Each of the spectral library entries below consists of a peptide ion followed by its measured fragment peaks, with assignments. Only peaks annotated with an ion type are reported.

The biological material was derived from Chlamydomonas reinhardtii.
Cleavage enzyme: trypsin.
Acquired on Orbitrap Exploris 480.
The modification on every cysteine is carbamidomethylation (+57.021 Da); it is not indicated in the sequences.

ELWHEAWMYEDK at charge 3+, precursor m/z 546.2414
159.0922; 100.0 (W immonium) / 187.0871; 14.0 (y3-H2O 2+) / 215.1393; 20.8 (a2) / 262.1400; 48.7 (y2) / 324.1456; 10.6 (internal-WH) / 373.1722; 25.4 (y3-H2O) / 391.1826; 17.3 (y3) / 408.1404; 8.1 (internal-YED) / 453.1878; 7.4 (internal-WHE) / 548.2621; 25.5 (b4-H2O) /
554.2468; 61.3 (y4) / 604.7570; 8.2 (y9 2+) / 677.3057; 57.3 (b5-H2O) / 685.2875; 42.0 (y5) / 748.3424; 62.3 (b6-H2O) / 766.3541; 10.6 (b6) / 871.3636; 8.1 (y6) / 934.4218; 9.2 (b7-H2O) / 1071.4496; 8.6 (y8)
Probability correct: 0.99

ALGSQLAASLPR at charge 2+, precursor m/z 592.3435
157.1341; 82.2 (a2) / 173.1289; 8.3 (internal-SL-CO) / 175.1196; 29.0 (y1) / 185.1288; 37.7 (b2) / 198.0877; 8.6 (internal-SQ-H2O) / 201.1237; 8.8 (internal-SL) / 216.0982; 9.5 (internal-SQ) / 242.1503; 13.1 (b3) / 255.1451; 17.6 (y2-NH3) / 272.1732; 16.4 (y2) /
273.1198; 8.1 (internal-GSQ) / 457.2411; 8.7 (b5) / 472.2888; 22.9 (y4) / 543.3258; 48.1 (y5) / 614.3632; 100.0 (y6) / 727.4469; 66.5 (y7) / 855.5061; 28.6 (y8) / 942.5431; 11.9 (y9) / 999.5602; 71.0 (y10)
Probability correct: 0.99

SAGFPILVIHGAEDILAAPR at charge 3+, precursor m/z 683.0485
159.0770; 63.6 (b2) / 175.1192; 18.2 (y1) / 183.1496; 39.6 (internal-PI-CO) / 211.1443; 41.4 (internal-PI) / 216.0981; 80.0 (b3) / 217.1344; 13.5 (internal-FP-CO) / 245.1293; 9.5 (internal-FP) / 324.2284; 45.8 (internal-PIL) / 414.2461; 17.6 (y4) / 423.2964; 42.0 (internal-PILV) /
527.3323; 12.9 (y5) / 536.3831; 14.0 (internal-PILVI) / 575.3046; 48.3 (y11 2+) / 631.8491; 13.1 (y12 2+) / 640.4146; 23.4 (y6) / 681.3824; 12.3 (y13 2+) / 737.9216; 28.2 (y14 2+) / 842.9922; 83.9 (y16 2+) / 884.4820; 15.2 (y8) / 945.0415; 13.3 (y18 2+) /
955.5223; 15.0 (y9) / 1012.5449; 96.9 (y10) / 1149.6047; 100.0 (y11) / 1262.6870; 57.1 (y12) / 1361.7552; 19.3 (y13)
Probability correct: 0.99

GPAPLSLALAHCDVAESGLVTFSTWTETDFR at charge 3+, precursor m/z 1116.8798
322.1879; 78.8 (y2) / 437.2148; 13.3 (y3) / 538.2632; 10.7 (y4) / 768.3525; 28.3 (y6) / 801.9067; 10.4 (b16 2+) / 873.9298; 11.3 (b18 2+) / 954.4332; 34.5 (y7) / 1055.4810; 63.4 (y8) / 1142.5139; 73.7 (y9) / 1289.5808; 50.7 (y10) /
1390.6302; 100.0 (y11) / 1402.7238; 12.0 (b14) / 1473.7650; 8.9 (b15) / 1489.6995; 40.9 (y12) / 1602.7922; 19.0 (b16) / 1659.8003; 9.5 (y14) / 1746.8414; 18.8 (b18)
Probability correct: 0.99